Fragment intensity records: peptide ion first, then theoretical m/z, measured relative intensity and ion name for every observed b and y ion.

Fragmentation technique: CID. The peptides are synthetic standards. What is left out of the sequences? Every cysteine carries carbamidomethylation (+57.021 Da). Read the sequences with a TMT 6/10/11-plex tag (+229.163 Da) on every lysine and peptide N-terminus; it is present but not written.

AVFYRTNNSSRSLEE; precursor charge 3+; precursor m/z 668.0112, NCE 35
301.207 = 200 <b1>
400.276 = 350 <b2>
433.758 = 500 <b5 2+>
484.282 = 100 <b6 2+>
518.239 = 50 <y9 2+>
541.303 = 300 <b7 2+>
547.344 = 699 <b3>
568.763 = 50 <y10 2+>
598.325 = 350 <b8 2+>
633.320 = 200 <y5>
641.841 = 350 <b9 2+>
646.813 = 649 <y11 2+>
685.357 = 300 <b10 2+>
710.407 = 300 <b4>
720.352 = 250 <y6>
728.345 = 250 <y12 2+>
763.407 = 150 <b11 2+>
801.879 = 399 <y13 2+>
807.384 = 399 <y7>
851.413 = 999 <y14 2+>
921.427 = 300 <y8>
1035.470 = 200 <y9>
1136.518 = 250 <y10>

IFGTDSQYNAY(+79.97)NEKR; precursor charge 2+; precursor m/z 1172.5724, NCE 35
343.254 = 40 <b1>
490.323 = 80 <b2>
532.377 = 150 <y2>
547.344 = 40 <b3>
602.290 = 20 <y7 2+>
648.392 = 60 <b4>
661.419 = 40 <y3>
683.821 = 90 <y8 2+>
747.851 = 20 <y9 2+>
763.419 = 809 <b5>
775.462 = 60 <y4>
791.367 = 70 <y10 2+>
848.880 = 20 <y11 2+>
850.451 = 50 <b6>
899.404 = 30 <y12 2+>
978.509 = 170 <b7>
1001.449 = 150 <y14 2+>
1018.492 = 70 <y5>
1085.517 = 180 <b14 2+>
1089.529 = 100 <y6>
1141.573 = 999 <b8>
1203.572 = 80 <y7>
1255.616 = 60 <b9>
1326.653 = 90 <b10>
1366.635 = 140 <y8>
1494.694 = 20 <y9>
1569.682 = 40 <b11>
1581.726 = 619 <y10>
1683.725 = 30 <b12>
1696.753 = 30 <y11>
1797.801 = 30 <y12>
1812.768 = 70 <b13>
1854.822 = 40 <y13>

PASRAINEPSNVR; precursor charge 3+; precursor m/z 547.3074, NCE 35
175.119 = 90 <y1>
274.187 = 30 <y2>
286.661 = 30 <y5 2+>
321.200 = 110 <b4 2+>
327.223 = 10 <b1>
356.719 = 40 <b5 2+>
388.230 = 30 <y3>
398.260 = 70 <b2>
413.261 = 50 <b6 2+>
464.746 = 20 <y8 2+>
470.282 = 190 <b7 2+>
475.262 = 50 <y4>
485.292 = 50 <b3>
534.804 = 949 <b8 2+>
572.315 = 809 <y5>
578.315 = 30 <y10 2+>
583.330 = 40 <b9 2+>
621.831 = 30 <y11 2+>
626.846 = 130 <b10 2+>
657.350 = 50 <y12 2+>
683.867 = 999 <b11 2+>
701.358 = 90 <y6>
712.430 = 20 <b5>
733.402 = 500 <b12 2+>
815.401 = 120 <y7>
928.485 = 30 <y8>
939.557 = 10 <b7>
999.522 = 50 <y9>
1068.600 = 10 <b8>

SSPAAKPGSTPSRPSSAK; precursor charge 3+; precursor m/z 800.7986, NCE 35
317.202 = 125 <b1>
376.276 = 125 <y1>
404.234 = 166 <b2>
447.313 = 21 <y2>
500.813 = 229 <b6 2+>
501.287 = 125 <b3>
529.811 = 250 <y8 2+>
534.345 = 42 <y3>
572.324 = 83 <b4>
577.850 = 62 <b8 2+>
580.335 = 62 <y9 2+>
621.377 = 104 <y4>
623.851 = 21 <y10 2+>
643.361 = 104 <b5>
652.362 = 62 <y11 2+>
671.890 = 146 <b10 2+>
700.888 = 833 <y12 2+>
718.430 = 416 <y5>
763.933 = 62 <b12 2+>
841.983 = 291 <b13 2+>
879.517 = 166 <y13 2+>
915.036 = 146 <y14 2+>
934.026 = 42 <b15 2+>
950.554 = 42 <y15 2+>
977.542 = 42 <b16 2+>
999.081 = 999 <y16 2+>
1000.619 = 541 <b6>
1013.060 = 83 <b17 2+>
1042.597 = 437 <y17 2+>
1058.616 = 104 <y8>
1159.663 = 21 <y9>
1246.695 = 42 <y10>
1342.773 = 21 <b10>
1400.770 = 187 <y12>

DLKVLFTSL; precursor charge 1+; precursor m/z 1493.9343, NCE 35
458.281 = 10 <b2>
815.539 = 629 <b3>
914.608 = 789 <b4>
1027.692 = 949 <b5>
1036.660 = 130 <y7>
1149.745 = 889 <y8>
1174.760 = 999 <b6>
1275.808 = 569 <b7>
1362.840 = 370 <b8>

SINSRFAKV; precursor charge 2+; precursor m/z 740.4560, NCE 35
317.202 = 200 <b1>
430.286 = 160 <b2>
467.769 = 20 <b6 2+>
468.795 = 60 <y6 2+>
475.344 = 220 <y2>
503.288 = 40 <b7 2+>
525.817 = 60 <y7 2+>
544.329 = 180 <b3>
546.381 = 220 <y3>
582.359 = 120 <y8 2+>
631.361 = 100 <b4>
681.917 = 999 <b8 2+>
693.450 = 519 <y4>
787.462 = 260 <b5>
849.551 = 80 <y5>
934.531 = 80 <b6>
936.583 = 160 <y6>
1005.568 = 200 <b7>
1050.626 = 220 <y7>
1163.710 = 160 <y8>

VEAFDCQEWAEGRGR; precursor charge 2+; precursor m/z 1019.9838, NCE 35
329.239 = 30 <b1>
416.215 = 30 <y7 2+>
445.263 = 80 <y4>
458.281 = 120 <b2>
529.318 = 50 <b3>
574.306 = 40 <y5>
624.781 = 50 <y10 2+>
645.343 = 20 <y6>
676.387 = 60 <b4>
791.414 = 999 <b5>
831.422 = 140 <y7>
855.868 = 30 <y14 2+>
904.417 = 40 <b13 2+>
932.928 = 140 <b14 2+>
951.444 = 40 <b6>
960.465 = 50 <y8>
1079.503 = 40 <b7>
1088.523 = 10 <y9>
1208.546 = 180 <b8>
1248.554 = 589 <y10>
1363.581 = 10 <y11>
1394.625 = 50 <b9>
1465.662 = 20 <b10>
1581.686 = 20 <y13>
1594.704 = 180 <b11>
1710.729 = 10 <y14>
1807.827 = 10 <b13>
1864.849 = 30 <b14>

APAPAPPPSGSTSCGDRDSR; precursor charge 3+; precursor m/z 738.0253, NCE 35
262.151 = 315 <y2>
267.143 = 63 <y4 2+>
301.207 = 168 <b1>
377.178 = 11 <y3>
398.260 = 11 <b2>
469.297 = 74 <b3>
533.279 = 21 <y4>
637.387 = 263 <b5>
691.292 = 32 <y13 2+>
705.327 = 42 <y6>
788.344 = 221 <y15 2+>
823.863 = 11 <y16 2+>
872.389 = 116 <y17 2+>
907.908 = 21 <y18 2+>
918.449 = 11 <b17 2+>
928.545 = 21 <b8>
956.434 = 410 <y19 2+>
975.962 = 999 <b18 2+>
1019.479 = 32 <b19 2+>
1679.790 = 42 <b16>

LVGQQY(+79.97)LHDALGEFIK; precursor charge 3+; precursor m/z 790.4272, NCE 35
343.254 = 60 <b1>
376.276 = 240 <y1>
442.323 = 70 <b2>
489.360 = 210 <y2>
499.344 = 80 <b3>
624.821 = 200 <b8 2+>
627.403 = 40 <b4>
629.853 = 110 <y9 2+>
636.428 = 320 <y3>
682.334 = 829 <b9 2+>
686.395 = 30 <y10 2+>
717.853 = 999 <b10 2+>
755.461 = 70 <b5>
765.471 = 240 <y4>
774.395 = 549 <b11 2+>
802.905 = 140 <b12 2+>
807.910 = 10 <y11 2+>
822.492 = 679 <y5>
867.427 = 290 <b13 2+>
935.576 = 250 <y6>
940.961 = 200 <b14 2+>
964.479 = 80 <y14 2+>
997.503 = 280 <b15 2+>
998.491 = 120 <b6>
1006.613 = 260 <y7>
1014.014 = 30 <y15 2+>
1111.575 = 200 <b7>
1121.640 = 160 <y8>
1248.634 = 20 <b8>
1258.699 = 30 <y9>

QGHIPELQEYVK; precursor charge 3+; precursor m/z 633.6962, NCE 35
276.658 = 30 <b3 2+>
319.707 = 10 <y3 2+>
333.200 = 30 <b4 2+>
358.229 = 20 <b1>
376.276 = 410 <y1>
381.727 = 20 <b5 2+>
415.250 = 20 <b2>
446.248 = 140 <b6 2+>
448.258 = 10 <y5 2+>
475.344 = 410 <y2>
502.790 = 150 <b7 2+>
504.800 = 20 <y6 2+>
552.309 = 320 <b3>
566.819 = 509 <b8 2+>
569.321 = 20 <y7 2+>
617.848 = 649 <y8 2+>
638.407 = 240 <y3>
665.393 = 999 <b4>
674.390 = 90 <y9 2+>
712.872 = 529 <b10 2+>
762.446 = 260 <b5>
767.450 = 380 <y4>
891.489 = 60 <b6>
895.509 = 170 <y5>
1004.573 = 80 <b7>
1008.593 = 60 <y6>
1234.688 = 30 <y8>

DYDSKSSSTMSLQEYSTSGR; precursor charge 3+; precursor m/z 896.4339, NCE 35
345.197 = 96 <b1>
420.220 = 19 <y4>
464.212 = 19 <y8 2+>
507.252 = 96 <y5>
508.260 = 58 <b2>
520.754 = 58 <y9 2+>
534.292 = 58 <b5 2+>
564.270 = 38 <y10 2+>
577.808 = 77 <b6 2+>
621.324 = 58 <b7 2+>
623.287 = 519 <b3>
664.840 = 77 <b8 2+>
670.315 = 250 <y6>
710.319 = 58 <b4>
715.364 = 154 <b9 2+>
723.830 = 38 <y13 2+>
780.884 = 307 <b10 2+>
799.358 = 192 <y7>
810.862 = 58 <y15 2+>
824.400 = 346 <b11 2+>
880.943 = 154 <b12 2+>
927.417 = 154 <y8>
944.972 = 115 <b13 2+>
989.491 = 96 <y16 2+>
1009.493 = 327 <b14 2+>
1033.007 = 999 <y17 2+>
1040.501 = 135 <y9>
1067.577 = 19 <b5>
1091.025 = 192 <b15 2+>
1127.533 = 192 <y10>
1134.541 = 58 <b16 2+>
1172.052 = 365 <y19 2+>
1228.581 = 19 <b18 2+>
1257.091 = 192 <b19 2+>
1258.573 = 154 <y11>
1359.621 = 58 <y12>
1446.653 = 58 <y13>
1620.717 = 38 <y15>

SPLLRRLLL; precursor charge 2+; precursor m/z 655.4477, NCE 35
245.186 = 20 <y2>
317.202 = 290 <b1>
358.270 = 20 <y3>
392.282 = 20 <y6 2+>
398.766 = 60 <b5 2+>
414.255 = 10 <b2>
476.816 = 350 <b6 2+>
497.350 = 270 <y8 2+>
514.371 = 250 <y4>
527.339 = 160 <b3>
533.358 = 519 <b7 2+>
589.900 = 999 <b8 2+>
640.423 = 759 <b4>
670.472 = 40 <y5>
783.556 = 40 <y6>
796.524 = 150 <b5>
896.640 = 20 <y7>
952.625 = 60 <b6>
993.693 = 240 <y8>
1065.709 = 20 <b7>